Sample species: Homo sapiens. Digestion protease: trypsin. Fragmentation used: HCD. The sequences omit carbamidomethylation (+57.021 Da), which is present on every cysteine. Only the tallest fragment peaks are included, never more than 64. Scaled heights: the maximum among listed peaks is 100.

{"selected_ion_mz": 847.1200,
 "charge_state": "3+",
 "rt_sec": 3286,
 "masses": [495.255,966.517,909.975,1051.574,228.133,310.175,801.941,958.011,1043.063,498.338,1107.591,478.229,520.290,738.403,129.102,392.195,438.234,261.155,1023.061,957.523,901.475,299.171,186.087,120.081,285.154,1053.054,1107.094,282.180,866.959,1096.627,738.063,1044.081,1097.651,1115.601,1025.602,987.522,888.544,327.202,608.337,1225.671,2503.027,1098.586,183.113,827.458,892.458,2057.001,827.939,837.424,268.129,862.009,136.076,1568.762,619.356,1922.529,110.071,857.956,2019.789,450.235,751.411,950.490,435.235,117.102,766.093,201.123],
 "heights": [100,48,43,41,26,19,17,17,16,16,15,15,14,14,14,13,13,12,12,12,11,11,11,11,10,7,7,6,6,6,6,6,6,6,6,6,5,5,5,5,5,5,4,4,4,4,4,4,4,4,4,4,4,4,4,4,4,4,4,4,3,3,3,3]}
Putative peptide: (-17.03)-QVVQGLLSETYLEAHRIVKMNK - strong
PTMs: cyclisation to pyroglutamate on the N-terminus | Chemical formula: C113H187N31O33S | Calculated monoisotopic mass: 2538.3628 Da | Precursor error: -9.7 ppm | Intensity explained: 78% | Backbone bonds with an ion: 15 of 21 | Taxon: Homo sapiens | Order not fixed by the main ion series: Q1-V3, S8-E9, Y11-L12, R16-I17, N21-K22
Marked peaks: 261.155 (y2), 392.195 (y3), 520.290 (y4), 619.356 (y5), 888.544 (y7), 1025.602 (y8), 1096.627 (y9), 1225.671 (y10), 751.411 (y12 2+), 801.941 (y13 2+), 909.975 (y15 2+), 966.517 (y16 2+), 1023.061 (y17 2+), 1051.574 (y18 2+), 1115.601 (y19 2+), 310.175 (b3), 438.234 (b4), 495.255 (b5), 608.337 (b6), 129.102 (y1-H2O), 857.956 (y14-NH3 2+), 957.523 (y16-H2O 2+), 958.011 (y16-NH3 2+), 1043.063 (y18-NH3 2+), 1107.094 (y19-NH3 2+), 478.229 (b5-NH3), 183.113 (a2), 282.180 (a3), 186.087 (QG internal), 201.123 (LS internal), 228.133 (VQ internal), 285.154 (VQG internal), 299.171 (QGL internal), 327.202 (VVQ internal), 110.071 (imm. H), 136.076 (imm. Y), 1107.591 (y19-NH3 2+ isotope)